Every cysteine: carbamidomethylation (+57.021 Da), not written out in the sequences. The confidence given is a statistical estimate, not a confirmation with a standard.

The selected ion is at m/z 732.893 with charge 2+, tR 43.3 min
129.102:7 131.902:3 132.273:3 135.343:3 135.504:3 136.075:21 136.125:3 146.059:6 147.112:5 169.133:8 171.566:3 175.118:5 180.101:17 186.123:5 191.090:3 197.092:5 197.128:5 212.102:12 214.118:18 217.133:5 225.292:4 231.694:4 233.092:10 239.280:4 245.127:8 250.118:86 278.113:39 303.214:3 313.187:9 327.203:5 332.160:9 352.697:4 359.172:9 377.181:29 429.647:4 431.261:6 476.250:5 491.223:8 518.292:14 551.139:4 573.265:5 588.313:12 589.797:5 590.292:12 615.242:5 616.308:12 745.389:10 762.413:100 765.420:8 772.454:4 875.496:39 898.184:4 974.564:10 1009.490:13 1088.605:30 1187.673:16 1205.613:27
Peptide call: NYVNVLPFSNGIK
Estimated confidence: near certain, 99%
Also possible: none in contention
Explained intensity: 73%
Bonds covered: 8 of 12
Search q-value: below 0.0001
Protein match: Acriflavin resistance protein (Fjoh_4285, A5FBY4)
Location: 66-78
Observed mass: 1463.771 Da
Residues the ladder does not order: N1-Y2, P7-F8, N10-I12
Ions assigned: {"y1-H2O+": 129.102, "immonium Y": 136.075, "y1+": 147.112, "int VN-CO": 186.123, "int VN": 214.118, "int PF-CO": 217.133, "int PF": 245.127, "a2+": 250.118, "b2+": 278.113, "int VNV": 313.187, "int NVL": 327.203, "int PFS": 332.160, "b3-H2O+": 359.172, "b3+": 377.181, "y4+": 431.261, "int YVNV": 476.250, "b4+": 491.223, "y5+": 518.292, "b5-NH3+": 573.265, "b5+": 590.292, "int PFSNGI": 616.308, "y7-NH3+": 745.389, "y7+": 762.413, "y8+": 875.496, "y9+": 974.564, "y10+": 1088.605, "y11+": 1187.673}

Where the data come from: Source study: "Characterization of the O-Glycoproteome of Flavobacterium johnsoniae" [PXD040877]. The origin of the sample is Flavobacterium johnsoniae UW101. Recorded for this sample: strain: UW101; extract: SDS-PAGE gel bands, trypsin digest. Proteolysis was carried out with trypsin. Spectra were acquired on Orbitrap Fusion Lumos.